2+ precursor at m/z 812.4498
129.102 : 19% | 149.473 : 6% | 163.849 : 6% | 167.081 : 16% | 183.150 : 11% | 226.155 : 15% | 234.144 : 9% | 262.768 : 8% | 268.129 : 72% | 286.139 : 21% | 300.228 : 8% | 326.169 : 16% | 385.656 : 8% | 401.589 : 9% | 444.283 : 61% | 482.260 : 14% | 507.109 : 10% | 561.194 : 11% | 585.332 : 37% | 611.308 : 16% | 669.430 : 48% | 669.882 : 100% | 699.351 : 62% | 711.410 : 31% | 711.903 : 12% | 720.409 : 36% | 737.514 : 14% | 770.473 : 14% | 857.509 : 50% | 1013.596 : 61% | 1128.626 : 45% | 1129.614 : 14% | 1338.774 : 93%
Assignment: PSTPLDGVSTPKPLSK (99%)
Modified residues: none
Calculated monoisotopic mass: 1622.8879 Da
Precursor mass error: -1.8 ppm
Intensity explained: 79%
Bonds covered: 9 of 15
Annotation:
ion	m/z
y1-H2O	129.102
b2-H2O	167.081
int. PK	226.155
y2	234.144
b3-H2O	268.129
b3	286.139
int. PLD	326.169
y4	444.283
int. PLDGV	482.260
b6	611.308
y6	669.430
y13²⁺	669.882
y14-H2O²⁺	711.410
y14-NH3²⁺	711.903
y14²⁺	720.409
y7	770.473
y8	857.509
y10	1013.596
y11	1128.626
y13	1338.774

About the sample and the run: The sample was obtained from Homo sapiens. Proteolysis was carried out with trypsin. Precursor fragmentation: HCD.